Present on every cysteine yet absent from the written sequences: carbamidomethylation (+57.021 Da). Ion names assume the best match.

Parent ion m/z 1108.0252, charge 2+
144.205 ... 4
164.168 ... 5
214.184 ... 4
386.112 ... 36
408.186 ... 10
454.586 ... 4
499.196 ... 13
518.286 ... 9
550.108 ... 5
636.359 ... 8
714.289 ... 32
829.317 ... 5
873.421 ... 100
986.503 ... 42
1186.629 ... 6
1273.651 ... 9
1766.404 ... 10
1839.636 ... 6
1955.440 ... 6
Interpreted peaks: b(3) = 386.112, b(4) = 499.196, y(4) = 518.286, b(6) = 714.289, b(7) = 829.317, y(7) = 873.421, y(8) = 986.503, y(10) = 1186.629, y(11) = 1273.651
Candidates:
#1 [Gln->pyro-Glu]-QNCINTDLSSILPEELEEK, 0.99
Precursor error: -0.2 ppm; Intensity explained: 80%; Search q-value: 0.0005; Protein match: Nop domain-containing protein (nol-58, O45012); Location: 213-231; Species: Caenorhabditis elegans; Precursor neutral mass: 2214.036 Da

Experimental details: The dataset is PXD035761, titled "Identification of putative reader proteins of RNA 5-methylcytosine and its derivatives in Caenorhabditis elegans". Material from Caenorhabditis elegans was analysed. Sample conditions: material: whole worm lysate, RNA bait pulldown; time: gravid adult; medium: NGM plates with E. coli HB101. Digestion: trypsin. Instrument: Q Exactive. Processing: isotope clusters collapsed and converted to charge 1; other peaks left as measured.